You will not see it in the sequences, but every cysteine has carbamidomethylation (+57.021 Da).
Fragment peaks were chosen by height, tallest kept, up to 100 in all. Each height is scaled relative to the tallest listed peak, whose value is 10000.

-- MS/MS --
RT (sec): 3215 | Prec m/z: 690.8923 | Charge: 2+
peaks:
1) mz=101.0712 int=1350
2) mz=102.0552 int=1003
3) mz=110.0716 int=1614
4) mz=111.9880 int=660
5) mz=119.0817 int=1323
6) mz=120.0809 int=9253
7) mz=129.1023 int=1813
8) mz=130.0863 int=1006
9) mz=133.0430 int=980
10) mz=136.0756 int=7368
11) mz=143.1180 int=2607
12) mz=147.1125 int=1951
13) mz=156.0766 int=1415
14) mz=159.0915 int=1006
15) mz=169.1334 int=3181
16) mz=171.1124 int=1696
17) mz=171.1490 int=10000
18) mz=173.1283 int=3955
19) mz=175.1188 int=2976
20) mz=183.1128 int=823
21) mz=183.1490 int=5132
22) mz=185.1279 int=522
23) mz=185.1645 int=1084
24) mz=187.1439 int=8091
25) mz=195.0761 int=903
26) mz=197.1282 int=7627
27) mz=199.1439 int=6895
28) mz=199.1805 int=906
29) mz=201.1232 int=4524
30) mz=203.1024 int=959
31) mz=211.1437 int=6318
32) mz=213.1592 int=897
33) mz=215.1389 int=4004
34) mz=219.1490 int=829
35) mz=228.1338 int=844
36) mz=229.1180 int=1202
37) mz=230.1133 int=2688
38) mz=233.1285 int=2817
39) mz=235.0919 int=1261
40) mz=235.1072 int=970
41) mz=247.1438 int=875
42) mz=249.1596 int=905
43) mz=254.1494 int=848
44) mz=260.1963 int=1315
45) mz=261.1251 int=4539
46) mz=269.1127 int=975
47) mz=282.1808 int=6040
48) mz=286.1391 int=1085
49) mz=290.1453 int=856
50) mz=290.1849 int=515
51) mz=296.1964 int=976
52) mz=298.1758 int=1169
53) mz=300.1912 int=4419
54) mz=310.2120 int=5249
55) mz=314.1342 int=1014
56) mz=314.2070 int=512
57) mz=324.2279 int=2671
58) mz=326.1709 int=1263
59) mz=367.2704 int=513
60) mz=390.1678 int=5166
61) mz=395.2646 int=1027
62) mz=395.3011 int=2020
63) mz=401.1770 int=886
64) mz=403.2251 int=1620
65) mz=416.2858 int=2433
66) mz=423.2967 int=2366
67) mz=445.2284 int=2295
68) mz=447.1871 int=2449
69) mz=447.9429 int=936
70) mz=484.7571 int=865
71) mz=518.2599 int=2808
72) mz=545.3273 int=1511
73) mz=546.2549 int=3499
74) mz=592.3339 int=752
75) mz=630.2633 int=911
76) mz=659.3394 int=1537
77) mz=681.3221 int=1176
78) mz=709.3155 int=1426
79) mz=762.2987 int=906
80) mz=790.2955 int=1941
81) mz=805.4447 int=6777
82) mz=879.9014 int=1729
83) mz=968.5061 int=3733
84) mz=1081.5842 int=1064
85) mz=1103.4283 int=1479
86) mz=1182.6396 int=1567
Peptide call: VVTIYPYEGVIK (99%)
Chemical formula: C67H105N13O18
Monoisotopic mass: 1379.7701 Da
Precursor error: -0.0 ppm
Bond coverage: 8 of 11
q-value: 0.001
Protein match: Aconitate hydratase B (Synpcc7942_0903, Q31PT6)
Taxon: Synechococcus elongatus
Observed mass: 1379.770 Da
Specificity: one end was not made by the enzyme
Residues whose order the peaks leave open: P6-Y7, G9-V10
Identified fragments:
147.11 → y1
260.20 → y2
416.29 → y4
545.33 → y5
805.44 → y7
403.23 → y7(2+)
968.51 → y8
484.76 → y8(2+)
1081.58 → y9
1182.64 → y10
199.14 → b2
300.19 → b3
129.10 → y1-H2O
130.09 → y1-NH3
282.18 → b3-H2O
395.26 → b4-H2O
171.15 → a2
286.14 → int(EGV)
296.20 → int(VTI-H2O)
314.21 → int(VTI)
390.17 → int(PYE)
447.19 → int(PYEG)
546.25 → int(PYEGV)
659.34 → int(PYEGVI)
102.06 → immonium E
136.08 → immonium Y

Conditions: Source species: Synechococcus elongatus PCC 7942 = FACHB-805. Recorded for this sample: strain: PCC 7942; material: isolated thylakoid membranes; genotype: wild type; medium: BG11; treatment: growth light (40 µmol photons m-2 s-1); time: 14 days. Proteolysis was carried out with trypsin. Data were collected on Q Exactive.